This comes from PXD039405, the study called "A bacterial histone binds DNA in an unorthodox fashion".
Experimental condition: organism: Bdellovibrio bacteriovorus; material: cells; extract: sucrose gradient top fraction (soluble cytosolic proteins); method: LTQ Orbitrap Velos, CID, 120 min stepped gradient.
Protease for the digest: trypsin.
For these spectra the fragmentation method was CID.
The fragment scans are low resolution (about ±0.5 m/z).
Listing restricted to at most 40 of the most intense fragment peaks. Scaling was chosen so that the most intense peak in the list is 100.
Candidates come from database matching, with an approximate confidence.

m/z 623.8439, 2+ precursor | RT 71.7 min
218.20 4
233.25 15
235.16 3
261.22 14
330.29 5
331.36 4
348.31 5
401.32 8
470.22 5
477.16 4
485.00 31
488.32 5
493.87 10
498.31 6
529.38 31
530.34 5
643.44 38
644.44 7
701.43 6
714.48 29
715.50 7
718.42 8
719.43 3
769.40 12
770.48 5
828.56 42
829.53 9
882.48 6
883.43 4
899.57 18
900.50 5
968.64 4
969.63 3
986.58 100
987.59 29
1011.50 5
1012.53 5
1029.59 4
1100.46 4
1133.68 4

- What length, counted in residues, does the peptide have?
  Number of residues: 12.

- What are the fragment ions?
  y2 +AK = 218.20; y5 +PTL = 529.38; y6 +N = 643.44; y7 +A = 714.48; y8 +N = 828.56; y9 +A = 899.57; y10 +S = 986.58; y10++ = 493.87; y11 +F = 1133.68; b2 +IF = 261.22; b3 +S = 348.31; b7 = 718.42; b10 +PTL = 1029.59; y9-NH3 = 882.48; y10-H2O = 968.64; y10-H2O++ = 485.00; b3-H2O = 330.29; b4-H2O = 401.32; b7-NH3 = 701.43; b10-H2O = 1011.50; a2 = 233.25; y5 iso1 = 530.34; y6 iso1 = 644.44; y7 iso1 = 715.50; b7 iso1 = 719.43; y8 iso1 = 829.53; y9-NH3 iso1 = 883.43; y9 iso1 = 900.50; y10 iso1 = 987.59

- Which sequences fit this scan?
  - IFSANANPTLAK 99%

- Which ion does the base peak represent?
  The signal at m/z 986.58 corresponds to y10, namely the last 10 residues (SANANPTLAK), charge 1+.

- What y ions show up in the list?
  y2, y5, y6, y7, y8, y9, y10 and y11.